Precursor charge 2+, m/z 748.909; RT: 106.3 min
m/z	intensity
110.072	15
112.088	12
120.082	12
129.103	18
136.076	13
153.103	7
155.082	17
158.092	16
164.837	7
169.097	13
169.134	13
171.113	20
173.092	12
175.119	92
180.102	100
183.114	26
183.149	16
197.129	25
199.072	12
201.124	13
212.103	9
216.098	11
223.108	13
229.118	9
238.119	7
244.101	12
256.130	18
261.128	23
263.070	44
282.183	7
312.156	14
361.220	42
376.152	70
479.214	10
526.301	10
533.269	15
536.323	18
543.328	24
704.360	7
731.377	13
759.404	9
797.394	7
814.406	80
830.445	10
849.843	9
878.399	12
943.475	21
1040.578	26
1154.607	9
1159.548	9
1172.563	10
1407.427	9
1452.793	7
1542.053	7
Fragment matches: 175.119 = y1 +R, 543.328 = y5, 759.404 = y7 +SE, 830.445 = y8 +A, 1040.578 = y10 +PL, 1154.607 = y11 +N, 171.113 = b2 +IG, 158.092 = y1-NH3, 526.301 = y5-NH3, 153.103 = b2-H2O, 238.119 = int. PGT-H2O, 256.130 = int. PGT, 282.183 = int. PLA, 112.088 = imm. R-NH3
Suggested sequence: IGATNPLASEPGTIR [confident, 99%]
Modifications: none; Calculated monoisotopic mass: 1495.7995 Da; Cleavages seen: 7 of 14; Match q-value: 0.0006; Cleavage: one end was not made by the enzyme; Residues whose order the peaks leave open: I1-G2, A3-T4, P6-L7, S9-E10, P11-I14

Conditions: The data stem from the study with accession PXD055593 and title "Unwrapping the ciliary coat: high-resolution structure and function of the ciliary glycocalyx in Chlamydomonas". The sample comes from Chlamydomonas reinhardtii. Sample details: strain: M32; genotype: wild type; material: isolated cilia. Digestion of the proteins employed trypsin. Fragmentation: HCD; instrument: Q Exactive HF.